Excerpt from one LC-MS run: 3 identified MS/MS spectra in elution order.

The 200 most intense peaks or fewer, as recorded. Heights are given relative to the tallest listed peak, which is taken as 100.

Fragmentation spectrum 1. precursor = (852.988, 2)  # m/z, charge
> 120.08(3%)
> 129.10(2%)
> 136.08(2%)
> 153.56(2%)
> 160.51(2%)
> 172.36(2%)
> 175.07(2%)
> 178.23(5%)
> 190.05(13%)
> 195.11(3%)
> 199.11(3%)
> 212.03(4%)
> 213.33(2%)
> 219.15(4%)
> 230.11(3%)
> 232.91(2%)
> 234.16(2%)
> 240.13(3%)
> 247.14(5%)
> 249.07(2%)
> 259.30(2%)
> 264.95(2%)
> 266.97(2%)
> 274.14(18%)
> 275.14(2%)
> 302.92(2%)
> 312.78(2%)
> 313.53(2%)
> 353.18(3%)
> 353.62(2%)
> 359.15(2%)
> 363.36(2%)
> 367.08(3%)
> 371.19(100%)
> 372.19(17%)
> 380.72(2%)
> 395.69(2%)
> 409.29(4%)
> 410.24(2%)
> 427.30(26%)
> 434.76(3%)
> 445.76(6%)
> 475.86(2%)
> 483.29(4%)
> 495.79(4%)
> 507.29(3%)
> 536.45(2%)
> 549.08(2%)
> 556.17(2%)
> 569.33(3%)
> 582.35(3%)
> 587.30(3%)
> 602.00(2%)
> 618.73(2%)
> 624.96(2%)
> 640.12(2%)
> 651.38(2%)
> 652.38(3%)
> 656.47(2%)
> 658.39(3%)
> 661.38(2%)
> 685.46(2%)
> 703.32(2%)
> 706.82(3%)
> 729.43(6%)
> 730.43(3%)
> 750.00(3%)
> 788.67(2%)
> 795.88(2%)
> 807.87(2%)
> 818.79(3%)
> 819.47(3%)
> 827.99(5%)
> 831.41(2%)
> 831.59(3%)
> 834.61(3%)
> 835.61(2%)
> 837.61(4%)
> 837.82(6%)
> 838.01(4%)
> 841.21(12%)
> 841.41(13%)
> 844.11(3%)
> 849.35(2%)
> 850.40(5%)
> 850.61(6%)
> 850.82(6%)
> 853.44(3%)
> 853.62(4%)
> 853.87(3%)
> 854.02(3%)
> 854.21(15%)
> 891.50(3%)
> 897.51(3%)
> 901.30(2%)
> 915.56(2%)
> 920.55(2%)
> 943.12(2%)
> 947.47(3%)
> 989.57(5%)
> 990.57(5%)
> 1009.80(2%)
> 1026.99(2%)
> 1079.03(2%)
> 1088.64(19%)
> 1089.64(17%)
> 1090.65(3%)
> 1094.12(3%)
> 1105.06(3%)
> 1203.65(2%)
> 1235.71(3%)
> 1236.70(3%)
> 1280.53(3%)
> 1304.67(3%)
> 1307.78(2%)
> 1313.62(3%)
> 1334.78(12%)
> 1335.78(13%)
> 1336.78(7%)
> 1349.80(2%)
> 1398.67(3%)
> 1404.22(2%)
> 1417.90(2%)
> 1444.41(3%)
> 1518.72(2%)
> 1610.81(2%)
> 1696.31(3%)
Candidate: FVPSKVAPAPAAVVPPTG - probable, 90%
Calculated mass: 1703.9610 Da
Intensity explained: 36%
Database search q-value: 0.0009
Protein match: Dihydrolipoyllysine-residue acetyltransferase component of pyruvate dehydrogenase complex, mitochondrial (DLAT, P10515)
Organism: Homo sapiens
Explained peaks:
y3	274.14
y4	371.19
y6	569.33
b2	247.14
b6	658.39
b7	729.43
b9	897.51
b13	1235.71
b14	1334.78
y4-H2O	353.18
a2	219.15
internal APA	240.13
internal PSKVA	483.29
internal PAPAAV	507.29
immonium F	120.08
y3 13C	275.14
y4 13C	372.19
b7 13C	730.43
b13 13C	1236.70
b14 13C	1335.78
b14 13C2	1336.78

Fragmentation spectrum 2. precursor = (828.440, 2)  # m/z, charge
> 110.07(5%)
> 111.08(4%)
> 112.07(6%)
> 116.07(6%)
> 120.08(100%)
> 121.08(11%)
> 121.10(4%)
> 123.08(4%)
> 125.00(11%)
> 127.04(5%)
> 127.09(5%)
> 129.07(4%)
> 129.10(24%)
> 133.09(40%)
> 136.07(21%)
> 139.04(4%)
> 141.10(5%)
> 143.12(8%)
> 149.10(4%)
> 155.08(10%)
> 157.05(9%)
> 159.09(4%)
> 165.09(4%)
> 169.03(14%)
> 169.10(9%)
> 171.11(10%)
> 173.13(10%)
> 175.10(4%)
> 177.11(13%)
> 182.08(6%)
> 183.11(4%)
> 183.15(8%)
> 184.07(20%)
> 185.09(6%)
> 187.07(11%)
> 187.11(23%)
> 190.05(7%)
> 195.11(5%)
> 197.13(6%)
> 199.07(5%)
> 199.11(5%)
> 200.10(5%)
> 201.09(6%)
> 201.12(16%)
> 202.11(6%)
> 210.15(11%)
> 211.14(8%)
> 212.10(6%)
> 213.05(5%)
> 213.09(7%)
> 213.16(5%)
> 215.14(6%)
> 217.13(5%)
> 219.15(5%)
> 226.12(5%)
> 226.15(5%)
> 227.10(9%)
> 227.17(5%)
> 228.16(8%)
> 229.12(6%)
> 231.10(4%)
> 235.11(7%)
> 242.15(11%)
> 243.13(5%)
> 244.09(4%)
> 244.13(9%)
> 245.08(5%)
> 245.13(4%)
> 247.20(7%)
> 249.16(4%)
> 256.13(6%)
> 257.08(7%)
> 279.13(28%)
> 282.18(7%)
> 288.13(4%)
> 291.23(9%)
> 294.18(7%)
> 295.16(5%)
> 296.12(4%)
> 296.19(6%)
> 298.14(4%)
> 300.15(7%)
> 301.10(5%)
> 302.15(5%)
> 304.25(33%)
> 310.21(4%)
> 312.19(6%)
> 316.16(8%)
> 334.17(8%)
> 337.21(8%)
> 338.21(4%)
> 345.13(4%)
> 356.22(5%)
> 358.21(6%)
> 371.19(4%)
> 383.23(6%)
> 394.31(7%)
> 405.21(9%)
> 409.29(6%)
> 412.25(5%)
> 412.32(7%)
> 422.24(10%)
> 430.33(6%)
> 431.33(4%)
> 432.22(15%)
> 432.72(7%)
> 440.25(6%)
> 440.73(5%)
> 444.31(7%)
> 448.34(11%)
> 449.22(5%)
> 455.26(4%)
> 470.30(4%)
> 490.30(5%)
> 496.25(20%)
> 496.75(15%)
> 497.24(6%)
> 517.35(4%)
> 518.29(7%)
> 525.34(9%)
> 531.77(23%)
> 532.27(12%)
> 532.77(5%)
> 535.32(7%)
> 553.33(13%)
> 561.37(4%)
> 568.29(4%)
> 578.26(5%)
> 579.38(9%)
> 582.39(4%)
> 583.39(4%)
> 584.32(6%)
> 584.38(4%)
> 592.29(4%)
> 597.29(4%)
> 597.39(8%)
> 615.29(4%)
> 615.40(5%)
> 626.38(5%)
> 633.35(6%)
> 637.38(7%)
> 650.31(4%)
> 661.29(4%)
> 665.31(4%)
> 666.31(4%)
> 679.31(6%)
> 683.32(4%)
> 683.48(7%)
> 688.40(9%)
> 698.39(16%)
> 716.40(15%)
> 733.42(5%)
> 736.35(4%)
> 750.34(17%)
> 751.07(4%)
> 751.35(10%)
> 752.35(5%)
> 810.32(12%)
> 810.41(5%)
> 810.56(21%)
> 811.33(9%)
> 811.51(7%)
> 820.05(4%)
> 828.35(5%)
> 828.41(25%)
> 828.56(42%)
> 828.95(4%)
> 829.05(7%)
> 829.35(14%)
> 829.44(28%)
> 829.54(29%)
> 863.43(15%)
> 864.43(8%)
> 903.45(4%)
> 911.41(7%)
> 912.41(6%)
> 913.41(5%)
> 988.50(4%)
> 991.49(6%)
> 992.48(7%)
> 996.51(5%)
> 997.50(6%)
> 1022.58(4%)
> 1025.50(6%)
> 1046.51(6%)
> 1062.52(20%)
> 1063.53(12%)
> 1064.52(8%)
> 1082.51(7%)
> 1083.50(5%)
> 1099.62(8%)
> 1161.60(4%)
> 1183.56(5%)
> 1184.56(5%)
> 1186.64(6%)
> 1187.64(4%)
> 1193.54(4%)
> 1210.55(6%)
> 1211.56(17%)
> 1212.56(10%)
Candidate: TPAM(ox)YVAIQAVLSLY - probable, 90%
Calculated mass: 1654.8640 Da
Intensity explained: 11%
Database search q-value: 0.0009
Explained peaks:
y1	182.08
y2	295.16
b2	199.11
b6	679.31
b7	750.34
b8	863.43
b9	991.49
b10	1062.52
b11	1161.60
b6-H2O	661.29
a2	171.11
a3	242.15
immonium Y	136.07
b7 13C	751.35
b7 13C2	752.35
b8 13C	864.43
b9 13C	992.48
b10 13C	1063.53
b10 13C2	1064.52

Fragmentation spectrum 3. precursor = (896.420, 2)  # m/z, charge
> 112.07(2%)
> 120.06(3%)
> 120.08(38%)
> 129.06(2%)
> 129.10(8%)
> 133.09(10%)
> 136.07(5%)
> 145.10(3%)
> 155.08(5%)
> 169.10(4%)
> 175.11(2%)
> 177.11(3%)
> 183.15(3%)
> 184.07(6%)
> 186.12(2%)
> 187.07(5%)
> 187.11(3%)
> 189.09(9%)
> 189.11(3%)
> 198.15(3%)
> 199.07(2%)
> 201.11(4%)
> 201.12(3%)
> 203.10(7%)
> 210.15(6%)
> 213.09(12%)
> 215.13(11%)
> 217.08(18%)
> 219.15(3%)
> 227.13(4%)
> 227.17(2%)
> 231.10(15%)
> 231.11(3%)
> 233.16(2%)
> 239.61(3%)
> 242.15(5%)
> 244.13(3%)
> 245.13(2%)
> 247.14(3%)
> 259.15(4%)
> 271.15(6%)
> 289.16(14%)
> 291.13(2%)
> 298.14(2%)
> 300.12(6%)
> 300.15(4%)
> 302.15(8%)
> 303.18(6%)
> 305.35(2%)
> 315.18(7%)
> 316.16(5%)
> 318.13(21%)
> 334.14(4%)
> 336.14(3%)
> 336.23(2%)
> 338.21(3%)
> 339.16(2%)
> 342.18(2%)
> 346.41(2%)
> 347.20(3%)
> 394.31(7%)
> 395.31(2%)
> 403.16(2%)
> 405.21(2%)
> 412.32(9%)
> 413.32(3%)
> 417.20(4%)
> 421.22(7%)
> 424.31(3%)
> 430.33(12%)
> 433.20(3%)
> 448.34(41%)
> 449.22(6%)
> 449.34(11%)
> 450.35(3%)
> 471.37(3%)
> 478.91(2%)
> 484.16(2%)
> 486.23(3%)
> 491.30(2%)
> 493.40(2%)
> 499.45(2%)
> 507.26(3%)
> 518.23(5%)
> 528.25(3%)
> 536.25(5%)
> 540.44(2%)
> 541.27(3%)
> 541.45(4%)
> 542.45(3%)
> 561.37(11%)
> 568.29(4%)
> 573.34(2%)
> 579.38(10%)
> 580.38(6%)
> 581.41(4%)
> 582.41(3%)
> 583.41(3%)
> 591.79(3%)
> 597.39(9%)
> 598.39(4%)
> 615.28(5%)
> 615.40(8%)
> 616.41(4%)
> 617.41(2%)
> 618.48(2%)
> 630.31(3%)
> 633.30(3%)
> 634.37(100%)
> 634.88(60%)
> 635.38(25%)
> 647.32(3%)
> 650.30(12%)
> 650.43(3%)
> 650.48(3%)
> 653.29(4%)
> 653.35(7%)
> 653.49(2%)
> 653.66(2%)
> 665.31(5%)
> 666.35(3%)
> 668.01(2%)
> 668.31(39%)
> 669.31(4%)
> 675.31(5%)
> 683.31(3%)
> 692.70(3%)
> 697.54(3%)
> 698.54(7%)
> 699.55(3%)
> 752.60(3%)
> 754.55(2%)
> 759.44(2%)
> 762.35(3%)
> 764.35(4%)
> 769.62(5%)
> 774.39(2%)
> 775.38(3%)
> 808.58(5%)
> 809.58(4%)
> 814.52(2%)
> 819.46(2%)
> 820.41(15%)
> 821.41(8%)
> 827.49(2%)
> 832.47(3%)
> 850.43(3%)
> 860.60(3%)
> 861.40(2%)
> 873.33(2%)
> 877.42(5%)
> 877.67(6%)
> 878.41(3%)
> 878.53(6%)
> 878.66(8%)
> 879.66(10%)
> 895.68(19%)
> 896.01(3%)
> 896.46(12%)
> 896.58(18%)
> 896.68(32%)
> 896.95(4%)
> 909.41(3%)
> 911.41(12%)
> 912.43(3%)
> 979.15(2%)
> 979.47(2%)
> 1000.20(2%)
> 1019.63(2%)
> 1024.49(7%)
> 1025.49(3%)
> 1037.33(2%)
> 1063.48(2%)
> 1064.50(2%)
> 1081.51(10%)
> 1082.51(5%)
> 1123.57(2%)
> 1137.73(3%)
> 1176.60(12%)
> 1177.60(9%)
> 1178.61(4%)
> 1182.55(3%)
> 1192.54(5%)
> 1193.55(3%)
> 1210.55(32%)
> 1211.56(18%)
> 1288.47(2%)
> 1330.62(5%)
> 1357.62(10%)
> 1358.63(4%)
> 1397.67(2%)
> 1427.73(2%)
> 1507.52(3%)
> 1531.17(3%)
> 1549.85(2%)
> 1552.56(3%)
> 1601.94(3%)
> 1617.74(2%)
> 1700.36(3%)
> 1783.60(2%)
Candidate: FPGFFSPMLGEFVSET - confident, 98%
Calculated mass: 1790.8226 Da
Intensity explained: 20%
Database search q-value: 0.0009
Protein match: Fibrinogen alpha chain (FGA, P02671)
Organism: Homo sapiens
Explained peaks:
y1	120.06
y3	336.14
b2	245.13
b3	302.15
b4	449.22
b6	683.31
b8	911.41
b9	1024.49
b10	1081.51
b11	1210.55
b12	1357.62
y2-H2O	231.10
y3-H2O	318.13
y4-H2O	417.20
b6-H2O	665.31
b11-H2O	1192.54
a4	421.22
a11	1182.55
internal LGE	300.15
internal GEF	334.14
internal PML	342.18
internal GEFV	433.20
internal PMLGE	528.25
internal PGFFS	536.25
internal PGFFSP	633.30
internal PMLGEF	675.31
immonium F	120.08
b9 13C	1025.49
b10 13C	1082.51
b11-H2O 13C	1193.55
b11 13C	1211.56
b12 13C	1358.63

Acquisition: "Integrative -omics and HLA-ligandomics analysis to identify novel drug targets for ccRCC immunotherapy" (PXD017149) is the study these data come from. The sample comes from Homo sapiens. HLA class I (W6/32) and class II (Tü39, L243) peptide complexes immunoaffinity purified from tissue; peptides analysed by reversed-phase nanoLC-MS/MS on LTQ Orbitrap, five technical replicates per sample; Proteome Discoverer search, unspecific cleavage, 5% FDR. Sample conditions: material: tumor tissue; clinical group: clear cell renal cell carcinoma; extract: HLA class II peptides (Tü39 and L243 immunoprecipitation). These are peptides measured without any protease digest. How were the spectra acquired? On LTQ Orbitrap, using HCD.